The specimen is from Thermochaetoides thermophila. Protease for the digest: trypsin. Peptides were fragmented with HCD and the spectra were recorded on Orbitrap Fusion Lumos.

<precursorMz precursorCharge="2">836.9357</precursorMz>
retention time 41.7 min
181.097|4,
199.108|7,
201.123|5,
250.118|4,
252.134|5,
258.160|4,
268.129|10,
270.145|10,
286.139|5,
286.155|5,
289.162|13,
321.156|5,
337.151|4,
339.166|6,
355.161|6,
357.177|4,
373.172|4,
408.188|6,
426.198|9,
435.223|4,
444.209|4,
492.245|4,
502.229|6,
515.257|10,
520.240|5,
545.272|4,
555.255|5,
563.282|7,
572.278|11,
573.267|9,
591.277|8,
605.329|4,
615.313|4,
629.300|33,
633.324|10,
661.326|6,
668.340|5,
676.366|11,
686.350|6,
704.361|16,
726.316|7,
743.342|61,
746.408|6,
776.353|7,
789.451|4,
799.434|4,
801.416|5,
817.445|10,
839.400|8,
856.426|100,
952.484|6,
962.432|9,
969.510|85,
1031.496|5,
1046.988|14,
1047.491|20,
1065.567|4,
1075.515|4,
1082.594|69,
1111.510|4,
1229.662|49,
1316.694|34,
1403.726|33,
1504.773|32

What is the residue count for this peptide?
16 amino acid residues.

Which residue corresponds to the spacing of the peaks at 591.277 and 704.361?
Gap: 113.084 | Match: leucine or isoleucine (L/I) | Residue mass: 113.084

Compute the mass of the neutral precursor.
With 1.00728 as the proton mass, (m/z − 1.00728) × 2 = 1671.857 Da.

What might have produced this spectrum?
APTSSFLILNGGPENR
Conf.: firm, 99%

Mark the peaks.
181.10: int. PT-H2O; 199.11: int. PT; 252.13: b3-H2O; 268.13: int. PTS-H2O; 270.15: b3; 286.14: int. PTS; 289.16: y2; 339.17: b4-H2O; 357.18: b4; 373.17: int. PTSS; 426.20: b5-H2O; 435.22: int. SSFL; 444.21: b5; 515.26: y4; 520.24: int. PTSSF; 555.26: y5-NH3; 563.28: a6; 572.28: y5; 573.27: b6-H2O; 591.28: b6; 629.30: y6; 633.32: int. PTSSFL; 676.37: a7; 686.35: b7-H2O; 704.36: b7; 726.32: y7-NH3; 743.34: y7; 789.45: a8; 799.43: b8-H2O; 801.42: y15^2; 817.45: b8; 839.40: y8-NH3; 856.43: y8; 952.48: y9-NH3; 969.51: y9; 1065.57: y10-NH3; 1082.59: y10; 1229.66: y11; 1316.69: y12; 1403.73: y13; 1504.77: y14

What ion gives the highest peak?
Ion: y8. m/z: 856.426. Corresponds to the last 8 residues (LNGGPENR), charge 1+.

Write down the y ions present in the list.
y2, y4, y5, y6, y7, y8, y9, y10, y11, y12, y13, y14 and y15.

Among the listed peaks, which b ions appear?
b3, b4, b5, b6, b7 and b8.

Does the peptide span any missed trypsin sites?
Zero missed sites.